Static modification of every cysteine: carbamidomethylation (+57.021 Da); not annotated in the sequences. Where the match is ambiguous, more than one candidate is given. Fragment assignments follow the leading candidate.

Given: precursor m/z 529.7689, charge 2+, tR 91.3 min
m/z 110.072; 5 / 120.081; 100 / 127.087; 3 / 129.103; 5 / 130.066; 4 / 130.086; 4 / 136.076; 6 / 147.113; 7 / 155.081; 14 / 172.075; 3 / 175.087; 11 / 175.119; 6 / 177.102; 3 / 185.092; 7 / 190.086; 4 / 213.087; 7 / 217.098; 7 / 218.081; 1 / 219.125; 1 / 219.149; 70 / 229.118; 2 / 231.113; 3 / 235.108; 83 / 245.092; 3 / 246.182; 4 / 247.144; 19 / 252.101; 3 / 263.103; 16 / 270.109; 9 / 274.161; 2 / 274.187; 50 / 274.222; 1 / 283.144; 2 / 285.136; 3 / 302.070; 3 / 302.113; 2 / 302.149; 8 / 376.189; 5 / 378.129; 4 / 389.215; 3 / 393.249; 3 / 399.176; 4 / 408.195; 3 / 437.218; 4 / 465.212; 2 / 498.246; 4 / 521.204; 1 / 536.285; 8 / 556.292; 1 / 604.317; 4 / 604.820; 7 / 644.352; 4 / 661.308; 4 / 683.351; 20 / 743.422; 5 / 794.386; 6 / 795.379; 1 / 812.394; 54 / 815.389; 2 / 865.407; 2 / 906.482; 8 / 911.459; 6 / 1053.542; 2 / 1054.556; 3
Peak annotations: 175.12 y1 | 274.19 y2 | 389.22 y3 | 536.29 y4 | 683.35 y5 | 812.39 y6 | 911.46 y7 | 247.14 b2 | 376.19 b3 | 794.39 y6-H2O | 219.15 a2 | 229.12 int(VE) | 120.08 F immonium
Top hit: FVEFFDVR (99%)
Chemical formula: C52H71N11O13 | Precursor error: -0.0 ppm | Share of listed intensity explained: 54% | Bond coverage: 7 of 7 | Order not shown by the fragments: none
Further peaks fit a co-eluting peptide: DFDPGFYVNHFVK (3+), giving 147.11 y1 | 246.18 y2 | 263.10 b2 | 378.13 b3 | 393.25 y3 | 644.35 y5 | 743.42 y6 | 906.48 y7

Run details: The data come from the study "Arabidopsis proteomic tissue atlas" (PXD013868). The sample comes from Arabidopsis thaliana. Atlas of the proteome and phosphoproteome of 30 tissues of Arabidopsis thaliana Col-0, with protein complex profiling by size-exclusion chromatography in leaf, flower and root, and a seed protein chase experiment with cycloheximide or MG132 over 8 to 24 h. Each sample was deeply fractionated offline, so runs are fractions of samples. Sample details: strain: Columbia-0; genotype: wild type. Peptides were generated by digestion with trypsin. Mass spectrometer Q Exactive HF, fragmentation HCD.